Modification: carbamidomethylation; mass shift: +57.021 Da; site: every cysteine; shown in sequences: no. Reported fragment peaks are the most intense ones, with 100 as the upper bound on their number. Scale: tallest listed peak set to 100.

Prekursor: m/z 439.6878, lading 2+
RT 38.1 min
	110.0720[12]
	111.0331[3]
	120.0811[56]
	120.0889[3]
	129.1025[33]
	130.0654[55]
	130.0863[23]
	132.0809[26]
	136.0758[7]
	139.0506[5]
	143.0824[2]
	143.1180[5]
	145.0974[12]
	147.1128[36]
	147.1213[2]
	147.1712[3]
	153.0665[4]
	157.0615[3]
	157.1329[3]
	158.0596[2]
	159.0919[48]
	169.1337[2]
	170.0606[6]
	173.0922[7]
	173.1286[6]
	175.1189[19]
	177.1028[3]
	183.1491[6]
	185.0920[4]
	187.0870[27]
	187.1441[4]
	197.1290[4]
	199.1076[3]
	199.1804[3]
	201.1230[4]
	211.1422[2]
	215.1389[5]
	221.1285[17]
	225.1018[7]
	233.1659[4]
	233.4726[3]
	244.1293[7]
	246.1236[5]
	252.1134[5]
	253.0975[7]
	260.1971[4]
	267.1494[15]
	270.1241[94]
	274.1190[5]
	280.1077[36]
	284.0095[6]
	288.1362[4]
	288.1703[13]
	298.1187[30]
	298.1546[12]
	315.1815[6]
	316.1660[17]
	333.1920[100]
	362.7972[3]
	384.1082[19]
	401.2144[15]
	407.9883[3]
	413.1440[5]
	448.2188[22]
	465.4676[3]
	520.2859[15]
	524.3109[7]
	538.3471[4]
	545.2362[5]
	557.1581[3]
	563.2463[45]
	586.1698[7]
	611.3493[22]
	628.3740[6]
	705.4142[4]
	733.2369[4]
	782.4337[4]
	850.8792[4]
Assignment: EWDDWK
Assignment confidence: 0.98
Modifications: none; Formula: C41H51N9O13; Theoretical neutral mass: 877.3606 Da; Precursor mass error: +0.5 ppm; Matched intensity: 36%; Cleavages seen: 4 of 5; Precursor neutral mass: 877.361 Da
Peak annotations: 333.1920 y2, 159.0919 W immonium, 563.2463 y4, 147.1128 y1, 129.1025 y1-H2O, 298.1187 b2-H2O, 130.0863 y1-NH3, 448.2188 y3, 316.1660 y2-NH3, 315.1815 y2-H2O, 413.1440 b3-H2O, 545.2362 y4-H2O, 288.1362 a2

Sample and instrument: Sample: Homo sapiens. The proteins were cleaved with trypsin. Tandem mass spectra were obtained by HCD.